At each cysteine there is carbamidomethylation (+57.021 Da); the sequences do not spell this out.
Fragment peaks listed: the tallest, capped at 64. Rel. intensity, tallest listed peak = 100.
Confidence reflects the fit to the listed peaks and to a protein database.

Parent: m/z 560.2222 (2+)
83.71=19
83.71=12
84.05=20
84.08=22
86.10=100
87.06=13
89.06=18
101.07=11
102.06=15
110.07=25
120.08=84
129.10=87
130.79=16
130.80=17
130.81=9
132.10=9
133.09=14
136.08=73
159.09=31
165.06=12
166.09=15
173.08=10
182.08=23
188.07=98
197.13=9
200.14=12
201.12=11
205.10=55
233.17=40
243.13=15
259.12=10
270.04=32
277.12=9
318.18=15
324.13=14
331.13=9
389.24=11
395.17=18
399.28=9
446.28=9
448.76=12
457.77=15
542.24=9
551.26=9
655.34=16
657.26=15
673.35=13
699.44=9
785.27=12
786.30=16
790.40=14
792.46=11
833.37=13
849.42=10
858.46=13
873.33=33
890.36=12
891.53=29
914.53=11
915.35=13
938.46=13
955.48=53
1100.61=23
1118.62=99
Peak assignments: 205.10 (y1 +W) | 324.13 (b3 +DAH) | 395.17 (b4 +A) | 542.24 (b5 +F) | 657.26 (b6 +D) | 786.30 (b7 +E) | 915.35 (b8 +E) | 84.05 (imm(E-H2O)) | 102.06 (imm(E)) | 110.07 (imm(H)) | 120.08 (imm(F)) | 159.09 (imm(W))
First choice: DAHAFDEEW
Probability: 99%
Runners-up: -
PTMs: none; Elemental formula: C50H62N12O18; Matched intensity: 21%; Cleavages seen: 6 of 8; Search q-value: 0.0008; Protein match: Myeloid leukemia factor 1 (MLF1, P58340); Protein's organism: Homo sapiens; Neutral mass: 1118.430 Da; Order taken from the database: D1-H3

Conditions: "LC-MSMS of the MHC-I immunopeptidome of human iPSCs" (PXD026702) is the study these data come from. Sample source (organism): Homo sapiens. Experimental condition: strain: Fibro-iPSC; material: cells; treatment: interferon gamma; dose: 40 ng/mL; time: 72 hours; extract: MHC class I immunoprecipitation (W6/32). No protease was used to prepare these peptides. The instrument used was Q Exactive HF.